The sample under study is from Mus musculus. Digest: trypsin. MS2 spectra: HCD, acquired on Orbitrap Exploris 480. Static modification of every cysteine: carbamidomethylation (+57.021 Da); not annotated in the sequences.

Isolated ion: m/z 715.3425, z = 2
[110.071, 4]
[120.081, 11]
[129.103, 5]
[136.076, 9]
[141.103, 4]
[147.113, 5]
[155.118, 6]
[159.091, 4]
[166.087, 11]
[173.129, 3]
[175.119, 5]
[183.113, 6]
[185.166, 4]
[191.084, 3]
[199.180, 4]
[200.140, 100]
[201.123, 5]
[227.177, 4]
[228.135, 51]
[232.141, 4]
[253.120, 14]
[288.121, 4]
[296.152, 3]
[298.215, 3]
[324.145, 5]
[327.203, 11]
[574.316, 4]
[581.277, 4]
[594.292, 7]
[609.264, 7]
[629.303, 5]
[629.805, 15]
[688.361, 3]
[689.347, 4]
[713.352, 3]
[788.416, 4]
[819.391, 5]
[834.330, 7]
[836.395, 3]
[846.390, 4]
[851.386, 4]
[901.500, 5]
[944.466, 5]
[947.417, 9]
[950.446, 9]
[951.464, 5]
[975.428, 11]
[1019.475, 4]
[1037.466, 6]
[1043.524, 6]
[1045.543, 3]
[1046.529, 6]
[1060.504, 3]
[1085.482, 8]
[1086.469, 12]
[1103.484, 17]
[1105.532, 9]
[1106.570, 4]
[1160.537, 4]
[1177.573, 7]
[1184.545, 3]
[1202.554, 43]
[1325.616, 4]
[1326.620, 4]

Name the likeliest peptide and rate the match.
NIVQEDHPIMSF
Match confidence: 0.99
Alternatives: none

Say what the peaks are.
a2 200.140
b2 228.135
y10 1202.554
y9 1103.484
y2 253.120
y9-NH3 1086.469
y1 166.087
b3 327.203
y8 975.428
F immonium 120.081
y9-H2O 1085.482
y5 594.292
b10 1177.573
b9 1046.529
y7 846.390
H immonium 110.071
b10-NH3 1160.537
b7 836.395
y6-H2O 713.352
y10-H2O 1184.545

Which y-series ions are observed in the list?
y1, y2, y5, y7, y8, y9 and y10.

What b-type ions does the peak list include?
b2, b3, b7, b9 and b10.

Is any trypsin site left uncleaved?
Zero missed sites.